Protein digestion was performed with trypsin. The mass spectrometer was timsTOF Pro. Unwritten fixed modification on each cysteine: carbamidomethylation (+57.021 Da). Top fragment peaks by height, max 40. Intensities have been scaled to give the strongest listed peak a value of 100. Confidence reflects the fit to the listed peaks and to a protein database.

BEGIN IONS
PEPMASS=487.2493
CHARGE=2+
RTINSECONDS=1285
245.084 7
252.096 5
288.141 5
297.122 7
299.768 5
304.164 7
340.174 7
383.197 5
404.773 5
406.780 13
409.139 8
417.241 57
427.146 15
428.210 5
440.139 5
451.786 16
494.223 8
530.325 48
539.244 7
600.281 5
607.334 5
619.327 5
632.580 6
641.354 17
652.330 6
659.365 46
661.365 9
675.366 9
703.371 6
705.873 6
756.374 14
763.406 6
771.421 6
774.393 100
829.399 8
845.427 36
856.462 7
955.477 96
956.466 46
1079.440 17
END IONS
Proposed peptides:
- QADELIER (confidence 0.99)
Mods: none | Theoretical neutral mass: 972.4876 Da | Explained intensity: 50% | Bond coverage: 5 of 7 | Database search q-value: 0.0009 | Order not fixed by the main ion series: I6-R8
Identified fragments: 417.241 y3, 427.146 b4-NH3, 530.325 y4, 539.244 b5-H2O, 641.354 y5-H2O, 652.330 b6-H2O, 659.365 y5, 756.374 y6-H2O, 774.393 y6, 845.427 y7